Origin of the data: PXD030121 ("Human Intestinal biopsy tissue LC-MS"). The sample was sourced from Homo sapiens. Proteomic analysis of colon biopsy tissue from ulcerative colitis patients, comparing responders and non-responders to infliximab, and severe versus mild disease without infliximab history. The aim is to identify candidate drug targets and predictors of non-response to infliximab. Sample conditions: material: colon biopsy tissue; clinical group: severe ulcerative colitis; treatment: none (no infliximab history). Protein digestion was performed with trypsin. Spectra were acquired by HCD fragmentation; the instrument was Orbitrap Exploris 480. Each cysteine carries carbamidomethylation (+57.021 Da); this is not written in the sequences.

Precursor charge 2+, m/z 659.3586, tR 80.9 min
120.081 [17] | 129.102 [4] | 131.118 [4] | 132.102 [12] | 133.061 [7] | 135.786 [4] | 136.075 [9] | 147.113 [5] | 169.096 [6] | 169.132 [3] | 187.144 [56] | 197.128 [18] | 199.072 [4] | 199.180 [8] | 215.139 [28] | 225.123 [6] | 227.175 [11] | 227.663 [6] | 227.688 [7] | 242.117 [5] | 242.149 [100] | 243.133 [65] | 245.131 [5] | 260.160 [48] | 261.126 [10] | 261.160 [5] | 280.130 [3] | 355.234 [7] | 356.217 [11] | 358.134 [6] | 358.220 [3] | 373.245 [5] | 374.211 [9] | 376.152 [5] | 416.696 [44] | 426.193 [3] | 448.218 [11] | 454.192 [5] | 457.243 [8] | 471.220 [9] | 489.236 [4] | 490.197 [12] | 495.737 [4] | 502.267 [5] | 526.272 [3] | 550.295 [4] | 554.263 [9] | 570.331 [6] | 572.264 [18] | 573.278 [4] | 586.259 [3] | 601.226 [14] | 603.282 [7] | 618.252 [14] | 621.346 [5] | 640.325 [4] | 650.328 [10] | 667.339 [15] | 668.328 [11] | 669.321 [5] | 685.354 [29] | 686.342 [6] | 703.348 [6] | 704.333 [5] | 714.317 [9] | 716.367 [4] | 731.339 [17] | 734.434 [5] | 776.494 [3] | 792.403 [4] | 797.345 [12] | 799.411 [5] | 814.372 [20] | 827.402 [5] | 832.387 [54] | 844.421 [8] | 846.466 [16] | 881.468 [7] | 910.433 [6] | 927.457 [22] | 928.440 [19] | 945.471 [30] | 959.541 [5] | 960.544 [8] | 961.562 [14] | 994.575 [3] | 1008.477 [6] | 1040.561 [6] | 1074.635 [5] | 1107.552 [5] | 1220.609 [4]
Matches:
- TIQNDIM[+15.9949]LLQL	99%
PTMs: oxidation on M7
Precursor error: +1.3 ppm
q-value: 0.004
Precursor neutral mass: 1316.703 Da
Peptide ends: one end was not made by the enzyme
Assigned peaks:
132.102  y1+
260.160  y2+
373.245  y3+
215.139  b2+
457.243  b4+
572.264  b5+
685.354  b6+
832.387  b7+
945.471  b8+
242.149  y2-H2O+
243.133  y2-NH3+
355.234  y3-H2O+
356.217  y3-NH3+
197.128  b2-H2O+
667.339  b6-H2O+
668.328  b6-NH3+
814.372  b7-H2O+
881.468  b8-CH4SO+
927.457  b8-H2O+
928.440  b8-NH3+
187.144  a2+
199.180  internal LL-CO
227.175  internal LL
261.126  internal IM[+15.9949]
358.134  internal QND
374.211  internal IM[+15.9949]L
376.152  internal DIM[+15.9949]
471.220  internal IQND
489.236  internal DIM[+15.9949]L
490.197  internal NDIM[+15.9949]
502.267  internal M[+15.9949]LLQ